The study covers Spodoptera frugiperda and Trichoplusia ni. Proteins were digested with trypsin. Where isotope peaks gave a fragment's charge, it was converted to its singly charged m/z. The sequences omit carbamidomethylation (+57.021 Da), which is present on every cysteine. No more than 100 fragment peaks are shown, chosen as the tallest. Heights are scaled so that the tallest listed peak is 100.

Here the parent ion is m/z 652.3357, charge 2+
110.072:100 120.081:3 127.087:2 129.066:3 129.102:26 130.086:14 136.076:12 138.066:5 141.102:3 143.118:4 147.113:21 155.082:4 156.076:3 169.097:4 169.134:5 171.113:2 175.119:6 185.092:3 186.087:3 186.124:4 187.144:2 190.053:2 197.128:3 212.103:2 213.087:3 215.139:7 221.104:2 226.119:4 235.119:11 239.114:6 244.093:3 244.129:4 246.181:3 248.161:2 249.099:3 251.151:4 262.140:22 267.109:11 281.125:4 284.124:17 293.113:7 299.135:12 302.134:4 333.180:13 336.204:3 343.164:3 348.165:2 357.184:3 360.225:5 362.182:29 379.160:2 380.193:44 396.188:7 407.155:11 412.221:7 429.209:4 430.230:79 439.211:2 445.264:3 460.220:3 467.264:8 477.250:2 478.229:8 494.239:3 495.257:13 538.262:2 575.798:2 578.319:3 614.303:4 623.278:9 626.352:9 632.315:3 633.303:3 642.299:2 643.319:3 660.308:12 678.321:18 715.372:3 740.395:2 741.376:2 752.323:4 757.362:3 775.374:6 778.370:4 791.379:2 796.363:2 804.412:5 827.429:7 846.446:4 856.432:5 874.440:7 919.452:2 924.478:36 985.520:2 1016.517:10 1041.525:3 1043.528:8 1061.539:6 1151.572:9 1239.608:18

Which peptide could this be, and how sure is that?
ELHPSNPVPADK (99%)

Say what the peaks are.
110.072  imm. H
430.230  y4
380.193  b3
924.478  y9
362.182  b3-H2O
129.102  y1-H2O
262.140  y2
147.113  y1
678.321  b6
284.124  int PAD
130.086  y1-NH3
333.180  y3
495.257  int PSNPV
299.135  int PSN
660.308  b6-H2O
235.119  int HP
626.352  y6
1043.528  y10-H2O
874.440  b8
396.188  int PSNP
827.429  y8
412.221  y4-H2O
215.139  a2
775.374  b7
1061.539  y10
169.134  int PV-CO
856.432  b8-H2O
169.097  int PA
429.209  b8-NH3++
244.129  y2-H2O
251.151  int LH
281.125  int PSN-H2O
846.446  a8
197.128  int PV
141.102  int PA-CO
757.362  b7-H2O
185.092  int PS
477.250  b4
740.395  y7
212.103  int NP

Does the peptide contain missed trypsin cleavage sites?
Zero.

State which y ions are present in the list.
y1, y2, y3, y4, y6, y7, y8, y9 and y10.

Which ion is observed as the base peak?
For m/z 110.072, the assignment is imm. H: the immonium ion of histidine.

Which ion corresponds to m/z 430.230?
m/z 430.230, ion y4, the last 4 residues (PADK), charge 1+.